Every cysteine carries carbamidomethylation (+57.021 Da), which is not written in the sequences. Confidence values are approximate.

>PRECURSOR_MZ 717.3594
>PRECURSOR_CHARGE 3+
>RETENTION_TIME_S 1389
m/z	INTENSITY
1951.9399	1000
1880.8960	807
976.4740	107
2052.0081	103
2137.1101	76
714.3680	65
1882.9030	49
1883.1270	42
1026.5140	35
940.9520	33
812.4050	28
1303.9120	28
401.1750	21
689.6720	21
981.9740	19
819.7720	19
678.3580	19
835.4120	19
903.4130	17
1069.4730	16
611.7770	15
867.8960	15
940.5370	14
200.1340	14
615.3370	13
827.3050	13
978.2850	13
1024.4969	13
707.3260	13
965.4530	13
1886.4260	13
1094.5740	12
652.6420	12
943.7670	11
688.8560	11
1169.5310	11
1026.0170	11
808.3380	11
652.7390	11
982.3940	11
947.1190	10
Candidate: VVAPNGEELDADKVPNFHAK
Match probability: 90%
Other candidates: n/a
Modifications: none
Mass error: -11.2 ppm
Explained intensity: 72%
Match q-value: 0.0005
Source protein: tyrosinase (PDIGIT_LOCUS11558, A0A9W4ULZ7)
Stretches of unproven order: P4-N5, G6-D10, A11-D12, K13-K20
Fragment assignments:
835.4120 → y(15)++
940.5370 → y(8)
940.9520 → y(17)++
976.4740 → y(18)++
1024.4969 → b(10)
1026.0170 → y(19)++
1880.8960 → y(17)
1951.9399 → y(18)

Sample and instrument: The specimen is from Periconia digitata. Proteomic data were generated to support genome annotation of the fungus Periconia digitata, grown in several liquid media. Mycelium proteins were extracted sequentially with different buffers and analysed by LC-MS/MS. Sample details: strain: Y3 (CNCM I-4278); material: mycelium. Cleaved with trypsin. Instrument | timsTOF Pro.